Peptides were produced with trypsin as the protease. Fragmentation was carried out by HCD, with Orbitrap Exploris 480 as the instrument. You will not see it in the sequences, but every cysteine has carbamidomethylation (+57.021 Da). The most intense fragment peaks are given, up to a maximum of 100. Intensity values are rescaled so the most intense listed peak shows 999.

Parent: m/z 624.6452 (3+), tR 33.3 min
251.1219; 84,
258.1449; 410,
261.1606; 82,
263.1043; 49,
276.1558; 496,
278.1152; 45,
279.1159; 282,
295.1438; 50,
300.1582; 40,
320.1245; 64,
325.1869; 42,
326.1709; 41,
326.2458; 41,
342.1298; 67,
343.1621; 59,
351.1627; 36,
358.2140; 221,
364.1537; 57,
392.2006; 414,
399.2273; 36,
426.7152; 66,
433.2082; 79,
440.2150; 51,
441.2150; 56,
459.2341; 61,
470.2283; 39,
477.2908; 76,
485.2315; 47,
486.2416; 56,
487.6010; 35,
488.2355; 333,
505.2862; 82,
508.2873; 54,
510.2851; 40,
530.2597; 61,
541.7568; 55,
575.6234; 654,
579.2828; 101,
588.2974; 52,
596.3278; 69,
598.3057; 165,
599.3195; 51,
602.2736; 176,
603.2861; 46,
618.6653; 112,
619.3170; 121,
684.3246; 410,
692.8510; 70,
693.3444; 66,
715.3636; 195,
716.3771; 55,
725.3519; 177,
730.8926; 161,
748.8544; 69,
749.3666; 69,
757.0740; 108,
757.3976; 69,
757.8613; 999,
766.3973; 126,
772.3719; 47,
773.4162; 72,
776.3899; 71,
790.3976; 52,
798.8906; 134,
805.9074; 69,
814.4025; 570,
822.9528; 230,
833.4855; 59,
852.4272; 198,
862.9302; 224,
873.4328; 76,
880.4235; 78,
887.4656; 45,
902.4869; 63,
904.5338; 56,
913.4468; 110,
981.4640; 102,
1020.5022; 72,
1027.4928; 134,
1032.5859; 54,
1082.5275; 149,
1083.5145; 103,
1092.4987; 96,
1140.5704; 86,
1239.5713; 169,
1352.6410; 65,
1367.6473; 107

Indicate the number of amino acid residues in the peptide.
16 residues long.

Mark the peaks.
y2-H2O 258.1449 | internal LF 261.1606 | y2 276.1558 | internal FGD 320.1245 | internal LNP 325.1869 | internal PDE 342.1298 | b3 358.2140 | y7^2+ 426.7152 | internal LFGD 433.2082 | internal LNPD 440.2150 | y4-H2O 470.2283 | a4 477.2908 | y4 488.2355 | b4 505.2862 | internal PLFGD 530.2597 | y9^2+ 541.7568 | y15^3+ 575.6234 | b10^2+ 579.2828 | y10^2+ 598.3057 | y5 602.2736 | y12^2+ 684.3246 | b12^2+ 692.8510 | y6 715.3636 | y13-H2O^2+ 748.8544 | y13^2+ 757.8613 | b14^2+ 798.8906 | y14^2+ 814.4025 | y7 852.4272 | y15^2+ 862.9302 | y8 981.4640 | b9 1020.5022 | y12 1367.6473

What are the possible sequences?
FPLFGDLTEHLNPDEK
Probability: 0.99